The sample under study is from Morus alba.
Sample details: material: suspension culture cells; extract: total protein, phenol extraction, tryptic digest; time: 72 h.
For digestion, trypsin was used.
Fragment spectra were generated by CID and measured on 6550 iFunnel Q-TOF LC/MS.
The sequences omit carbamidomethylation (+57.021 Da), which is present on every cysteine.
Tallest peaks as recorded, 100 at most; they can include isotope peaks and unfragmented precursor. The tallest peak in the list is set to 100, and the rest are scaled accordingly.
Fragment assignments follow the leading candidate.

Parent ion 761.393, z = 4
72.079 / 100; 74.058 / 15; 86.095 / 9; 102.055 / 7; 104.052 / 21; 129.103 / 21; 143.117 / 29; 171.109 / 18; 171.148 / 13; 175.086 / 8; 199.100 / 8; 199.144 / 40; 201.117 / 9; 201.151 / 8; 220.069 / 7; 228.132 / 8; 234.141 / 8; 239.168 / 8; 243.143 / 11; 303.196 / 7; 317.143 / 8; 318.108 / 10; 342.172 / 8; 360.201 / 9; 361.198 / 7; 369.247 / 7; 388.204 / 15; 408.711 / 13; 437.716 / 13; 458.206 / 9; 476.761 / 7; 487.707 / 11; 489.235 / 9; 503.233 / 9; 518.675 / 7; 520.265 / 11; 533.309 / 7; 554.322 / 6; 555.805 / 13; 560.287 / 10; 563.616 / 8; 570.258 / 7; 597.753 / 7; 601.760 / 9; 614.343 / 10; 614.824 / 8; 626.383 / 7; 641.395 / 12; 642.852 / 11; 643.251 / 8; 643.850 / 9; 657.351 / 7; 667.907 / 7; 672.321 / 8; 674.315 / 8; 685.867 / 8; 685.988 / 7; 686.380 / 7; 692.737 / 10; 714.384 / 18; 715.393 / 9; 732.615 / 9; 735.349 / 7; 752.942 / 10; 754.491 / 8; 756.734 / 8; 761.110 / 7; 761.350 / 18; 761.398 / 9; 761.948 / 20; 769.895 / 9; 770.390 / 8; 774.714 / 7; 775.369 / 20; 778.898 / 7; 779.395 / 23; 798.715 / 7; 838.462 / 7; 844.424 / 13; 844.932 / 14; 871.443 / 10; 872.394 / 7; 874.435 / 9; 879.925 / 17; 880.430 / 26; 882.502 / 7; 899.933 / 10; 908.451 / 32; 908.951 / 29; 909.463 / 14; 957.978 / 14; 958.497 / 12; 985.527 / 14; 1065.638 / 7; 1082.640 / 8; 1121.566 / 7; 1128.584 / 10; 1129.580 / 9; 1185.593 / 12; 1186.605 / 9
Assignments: [(360.201, "y3"), (489.235, "y4"), (560.287, "y5"), (674.315, "y6"), (775.369, "y7"), (874.435, "y8"), (437.716, "y8^2"), (1185.593, "y11"), (657.351, "y12^2"), (685.867, "y13^2"), (714.384, "y14^2"), (778.898, "y15^2"), (844.424, "y16^2"), (879.925, "y17^2"), (908.451, "y18^2"), (957.978, "y19^2"), (199.144, "b2"), (369.247, "b4"), (1128.584, "b12"), (769.895, "y15-18^2"), (871.443, "y17-17^2"), (899.933, "y18-17^2"), (838.462, "b9-18"), (171.148, "a2"), (228.132, "int(AVG)"), (243.143, "int(GGK)"), (317.143, "int(TTN)"), (318.108, "int(MEG)"), (72.079, "immonium V"), (86.095, "immonium L/I"), (102.055, "immonium E"), (104.052, "immonium M"), (770.390, "y15-18^2 iso1"), (844.932, "y16^2 iso1"), (880.430, "y17^2 iso1"), (908.951, "y18^2 iso1"), (1129.580, "b12 iso1"), (1186.605, "y11 iso1")]
Suggested sequence: VVGIDLGTTNSAVGAMEGGKPTIVTNAEGQR, probability 0.99
Elemental formula: C127H216N38O46S | Calculated mass: 3041.5452 Da | Explained intensity: 48% | Cleavages seen: 17 of 30 | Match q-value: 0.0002 | Stretches of unproven order: G3-I4, D5-A12, P21-I23, G29-R31